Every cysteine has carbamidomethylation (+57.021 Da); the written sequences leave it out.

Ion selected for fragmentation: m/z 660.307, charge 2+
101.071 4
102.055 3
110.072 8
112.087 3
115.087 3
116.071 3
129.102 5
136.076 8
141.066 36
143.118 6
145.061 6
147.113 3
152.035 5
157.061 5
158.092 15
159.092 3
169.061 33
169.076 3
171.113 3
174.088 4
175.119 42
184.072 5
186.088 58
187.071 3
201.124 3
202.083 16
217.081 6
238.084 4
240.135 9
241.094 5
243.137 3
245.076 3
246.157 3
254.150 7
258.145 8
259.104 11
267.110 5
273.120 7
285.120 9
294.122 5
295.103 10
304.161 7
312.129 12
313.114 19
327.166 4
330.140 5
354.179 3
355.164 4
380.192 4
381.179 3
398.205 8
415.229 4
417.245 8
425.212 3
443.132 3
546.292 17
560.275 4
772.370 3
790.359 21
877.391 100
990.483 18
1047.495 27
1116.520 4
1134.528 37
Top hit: ANSGLSEDEIQ[+0.9840]R
Conf.: secure, 99%
Modified residues: deamidation on Q11
Calculated monoisotopic mass: 1318.6001 Da
Bonds covered: 9 of 11
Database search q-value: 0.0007
Protein match: Chaperone protein DnaK (dnaK, Q0K757)
Protein positions: 504-515
Protein's organism: Cupriavidus necator
Order not fixed by the main ion series: A1-N2, E7-D8
Annotated peaks:
* 102.055 = Imm-E
* 112.087 = Imm-R-NH3
* 143.118 = internal GL-CO
* 145.061 = internal SG
* 158.092 = a2
* 169.061 = b2-NH3
* 171.113 = internal GL
* 174.088 = internal NS-CO
* 175.119 = y1
* 184.072 = internal NS-H2O
* 186.088 = b2
* 201.124 = internal LS
* 202.083 = internal NS
* 217.081 = internal SE
* 240.135 = internal SGL-H2O
* 241.094 = internal NSG-H2O
* 243.137 = internal EI
* 245.076 = internal ED
* 258.145 = internal SGL
* 259.104 = internal NSG
* 273.120 = b3
* 304.161 = y2
* 312.129 = b4-H2O
* 313.114 = b4-NH3
* 330.140 = b4
* 417.245 = y3
* 425.212 = b5-H2O
* 546.292 = y4
* 790.359 = y6
* 877.391 = y7
* 990.483 = y8
* 1047.495 = y9
* 1116.520 = y10-H2O
* 1134.528 = y10

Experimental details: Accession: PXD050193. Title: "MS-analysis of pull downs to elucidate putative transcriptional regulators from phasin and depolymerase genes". The biological material was derived from Cupriavidus necator H16. Sample details: strain: Re2058/pCB113 (derived from H16); material: promoter pull-down eluate from crude protein extract; medium: mineral salts medium with canola oil and urea; treatment: promoter DNA pull-down. Cleaved with trypsin. Instrument | Q Exactive HF. Charge deconvolution was applied to those fragments whose charge was readable.